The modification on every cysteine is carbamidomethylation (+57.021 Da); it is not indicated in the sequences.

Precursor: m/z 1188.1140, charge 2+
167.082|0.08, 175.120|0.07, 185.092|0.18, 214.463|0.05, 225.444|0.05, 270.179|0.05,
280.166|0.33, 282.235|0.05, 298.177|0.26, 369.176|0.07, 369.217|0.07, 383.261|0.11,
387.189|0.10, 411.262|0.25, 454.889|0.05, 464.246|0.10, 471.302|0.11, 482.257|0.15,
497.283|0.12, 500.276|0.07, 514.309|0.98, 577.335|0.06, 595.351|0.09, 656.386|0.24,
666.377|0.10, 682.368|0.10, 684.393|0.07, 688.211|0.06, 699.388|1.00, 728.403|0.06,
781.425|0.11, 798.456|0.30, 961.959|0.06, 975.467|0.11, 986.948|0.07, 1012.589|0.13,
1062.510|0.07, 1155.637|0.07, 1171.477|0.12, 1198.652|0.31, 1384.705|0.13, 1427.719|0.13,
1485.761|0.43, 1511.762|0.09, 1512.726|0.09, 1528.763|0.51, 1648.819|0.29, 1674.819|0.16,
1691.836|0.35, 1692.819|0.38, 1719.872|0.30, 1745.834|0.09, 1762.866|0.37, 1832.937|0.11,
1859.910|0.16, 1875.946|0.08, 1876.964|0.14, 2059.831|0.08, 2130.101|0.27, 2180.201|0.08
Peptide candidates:
#1 TTPSIIAYTNDGETLVGQPAK[Carbamyl]R [highly likely, 90%]
Mods: carbamylation on K21 | Elemental formula: C102H167N29O36 | Precursor mass error: +0.2 ppm | Backbone bonds with an ion: 12 of 21 | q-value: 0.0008 | Source protein: Chaperone protein DnaK (dnaK, Q9HV43) | Residues: 35-56 | Taxon: Pseudomonas aeruginosa | Measured neutral mass: 2374.213 Da | Stretches of unproven order: T1-S4, N10-D11, G12-E13, T14-L15, G17-Q18, P19-K21
Peaks accounted for:
175.120  y1
185.092  b2-H2O
270.179  internal LVG
280.166  internal PSI-H2O
298.177  internal PSI
369.176  b4-H2O
387.189  b4
411.262  internal PSII
482.257  b5-H2O
497.283  y4-NH3
500.276  b5
514.309  y4
595.351  b6-H2O
666.377  b7-H2O
682.368  y6-NH3
684.393  b7
699.388  y6
781.425  y7-NH3
798.456  y7
1012.589  y9
1198.652  y11
1427.719  y13
1511.762  y14-NH3
1528.763  y14
1674.819  y15-NH3
1691.836  y15
1745.834  y16-NH3
1762.866  y16
1875.946  y17
1876.964  y17 isotope

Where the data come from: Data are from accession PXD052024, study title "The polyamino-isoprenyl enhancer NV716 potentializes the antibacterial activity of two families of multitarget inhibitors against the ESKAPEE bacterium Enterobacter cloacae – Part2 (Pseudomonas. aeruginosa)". The sample comes from Pseudomonas aeruginosa BWHPSA046. Sample details: strain: PAO1; material: total cell lysate; extract: streptavidin enrichment of desthiobiotin-clicked proteins. The digest was prepared with trypsin. Acquisition instrument: Q Exactive Plus. Note that fragments of known charge are reported as if singly charged.